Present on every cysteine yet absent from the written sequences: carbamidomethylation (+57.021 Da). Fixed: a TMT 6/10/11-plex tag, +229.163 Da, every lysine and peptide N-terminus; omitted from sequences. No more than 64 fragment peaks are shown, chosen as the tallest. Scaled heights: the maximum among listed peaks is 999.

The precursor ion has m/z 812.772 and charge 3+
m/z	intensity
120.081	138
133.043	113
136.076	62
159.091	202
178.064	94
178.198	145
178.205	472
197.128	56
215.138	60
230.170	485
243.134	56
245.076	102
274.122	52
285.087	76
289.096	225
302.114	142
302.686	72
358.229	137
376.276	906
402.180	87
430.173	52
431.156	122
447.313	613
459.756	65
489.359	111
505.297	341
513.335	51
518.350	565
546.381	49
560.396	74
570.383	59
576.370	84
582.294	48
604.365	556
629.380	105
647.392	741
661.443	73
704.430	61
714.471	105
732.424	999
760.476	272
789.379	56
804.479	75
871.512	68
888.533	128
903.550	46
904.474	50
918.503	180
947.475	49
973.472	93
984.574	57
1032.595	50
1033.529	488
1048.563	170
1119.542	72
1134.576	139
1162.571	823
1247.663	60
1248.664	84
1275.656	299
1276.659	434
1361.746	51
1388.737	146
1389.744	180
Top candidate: QFVQWDELLCQLEAAK
Certainty: confident, 99%
PTMs: only the fixed ones
Share of listed intensity explained: 82%
Backbone bonds with an ion: 15 of 15
From protein: Dynactin subunit 3 (Dctn3, Q9Z0Y1)
Residues: 164-179
Taxon: Mus musculus
Residues the ladder does not order: none
Fragment ions:
120.081: imm. F
133.043: imm. C(cam)
159.091: imm. W
215.138: EL-CO internal
230.170: intact tag
243.134: EL internal
245.076: DE internal
274.122: LC internal
289.096: CQ internal
302.114: WD internal
358.229: b(1)
376.276: y(1)
402.180: LCQ internal
430.173: QWD internal
431.156: WDE internal
447.313: y(2)
505.297: b(2)
518.350: y(3)
576.370: a(3)
604.365: b(3)
629.380: y(4)-H2O
647.392: y(4)
704.430: a(4)
732.424: b(4)
760.476: y(5)
871.512: y(6)-NH3
888.533: y(6)
918.503: b(5)
1033.529: b(6)
1048.563: y(7)
1134.576: a(7)
1162.571: b(7)
1247.663: a(8)
1248.664: a(8) isotope
1275.656: b(8)
1276.659: b(8) isotope
1388.737: b(9)
1389.744: b(9) isotope

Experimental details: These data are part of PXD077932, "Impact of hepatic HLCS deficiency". The sample under study is from Mus musculus. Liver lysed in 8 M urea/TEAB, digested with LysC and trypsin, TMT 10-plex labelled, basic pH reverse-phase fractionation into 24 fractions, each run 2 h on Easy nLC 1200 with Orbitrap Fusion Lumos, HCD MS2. Experimental condition: run type: fraction series; material: liver; genotype: Hlcs floxed; time: 24 h fasted; tmt mix: eGFP-injected control and iCre-injected Hlcs liver knockout; fraction: 11. The protein sample was treated with trypsin for digestion. The fragmentation method was HCD, and the measurements were made on Orbitrap Fusion Lumos.